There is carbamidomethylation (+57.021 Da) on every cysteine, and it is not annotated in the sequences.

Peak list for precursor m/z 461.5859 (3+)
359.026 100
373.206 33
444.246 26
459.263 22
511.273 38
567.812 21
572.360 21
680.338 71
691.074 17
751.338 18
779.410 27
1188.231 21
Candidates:
  TFIGGKVGSFVDR	90%
Mods: none; Formula: C63H99N17O18; Precursor error: +0.3 ppm; Explained intensity: 38%; Neutral mass: 1381.736 Da; Order not fixed by the main ion series: T1-F2, G4-K6, G8-R13
Peak annotations:
mz,ion
511.273,y10 2+
567.812,y11 2+
680.338,y6
779.410,y7

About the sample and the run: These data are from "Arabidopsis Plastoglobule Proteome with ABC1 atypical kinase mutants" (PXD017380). Source species: Arabidopsis thaliana. The sample: strain: Col-0; time: 2.5 weeks growth; medium: soil, 16 hour photoperiod. Peptides were generated by digestion with trypsin. Recorded on Q Exactive.